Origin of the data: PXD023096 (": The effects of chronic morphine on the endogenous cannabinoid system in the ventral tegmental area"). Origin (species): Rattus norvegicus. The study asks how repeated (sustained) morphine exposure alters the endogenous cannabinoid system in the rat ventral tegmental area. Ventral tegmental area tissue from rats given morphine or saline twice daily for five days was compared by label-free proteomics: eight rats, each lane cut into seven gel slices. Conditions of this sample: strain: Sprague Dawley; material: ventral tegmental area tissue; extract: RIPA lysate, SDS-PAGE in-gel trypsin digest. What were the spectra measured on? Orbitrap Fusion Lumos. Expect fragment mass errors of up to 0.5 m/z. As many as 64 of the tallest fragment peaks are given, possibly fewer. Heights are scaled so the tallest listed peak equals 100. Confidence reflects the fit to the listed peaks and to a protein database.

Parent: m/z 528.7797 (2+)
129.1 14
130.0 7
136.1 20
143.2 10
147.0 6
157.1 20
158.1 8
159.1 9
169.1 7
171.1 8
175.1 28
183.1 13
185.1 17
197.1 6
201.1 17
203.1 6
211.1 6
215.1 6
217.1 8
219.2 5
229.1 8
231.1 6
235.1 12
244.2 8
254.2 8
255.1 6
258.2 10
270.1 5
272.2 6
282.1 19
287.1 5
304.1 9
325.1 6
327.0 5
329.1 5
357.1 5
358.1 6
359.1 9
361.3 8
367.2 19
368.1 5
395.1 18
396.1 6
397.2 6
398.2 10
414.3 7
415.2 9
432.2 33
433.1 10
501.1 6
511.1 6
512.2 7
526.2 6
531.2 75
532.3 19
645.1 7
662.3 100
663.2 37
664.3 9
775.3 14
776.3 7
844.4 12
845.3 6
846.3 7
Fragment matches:
- y(1)-H2O, 157.1
- y(1), 175.1
- a(2), 183.1
- b(2), 211.1
- a(3), 254.2
- b(3), 282.1
- y(2)-NH3, 287.1
- y(2), 304.1
- a(4), 367.2
- b(4), 395.1
- b(4) 13C, 396.1
- y(3), 432.2
- y(3) 13C, 433.1
- b(5), 526.2
- y(4), 531.2
- y(4) 13C, 532.3
- y(5), 662.3
- y(5) 13C, 663.2
- y(6), 775.3
- y(6) 13C, 776.3
- y(7), 846.3
Top hit: [-17.0265]-QVALMVQER (confidence 0.99)
Modified residues: ammonia loss on the N-terminus
Chemical formula: C45H77N13O14S
Calculated monoisotopic mass: 1055.5434 Da
Precursor mass error: +1.4 ppm
Bonds covered: 7 of 8
Taxon: Rattus norvegicus
Order taken from the database: Q1-V2